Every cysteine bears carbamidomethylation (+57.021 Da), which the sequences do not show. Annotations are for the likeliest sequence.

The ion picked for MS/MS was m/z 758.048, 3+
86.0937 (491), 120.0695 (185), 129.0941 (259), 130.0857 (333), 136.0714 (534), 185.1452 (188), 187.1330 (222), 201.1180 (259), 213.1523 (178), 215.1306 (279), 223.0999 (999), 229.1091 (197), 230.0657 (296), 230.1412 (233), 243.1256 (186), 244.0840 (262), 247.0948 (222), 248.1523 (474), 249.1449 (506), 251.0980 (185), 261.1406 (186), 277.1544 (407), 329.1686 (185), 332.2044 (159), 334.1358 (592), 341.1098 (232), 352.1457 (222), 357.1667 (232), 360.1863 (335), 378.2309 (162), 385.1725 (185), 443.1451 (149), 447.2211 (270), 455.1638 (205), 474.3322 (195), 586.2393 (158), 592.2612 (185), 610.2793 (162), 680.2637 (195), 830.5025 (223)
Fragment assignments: y(4) (474.3322); y(7) +LNE (830.5025); b(2) +SY (251.0980); b(3) +T (352.1457); y(1)-NH3 (130.0857); b(3)-H2O (334.1358); b(4)-H2O (447.2211); b(5)-H2O (610.2793); imm. L/I (86.0937)
ID: SYTIYLVEDEDNLNELLTK
Match probability: 0.60
Alternative assignments: anything else (confidence 0.40)
Measured neutral mass: 2271.122 Da

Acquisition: The sample is from Bacillus subtilis. Sample conditions: extract: phosphopeptide enrichment. The sample was digested using trypsin. Source instrument: TripleTOF 5600.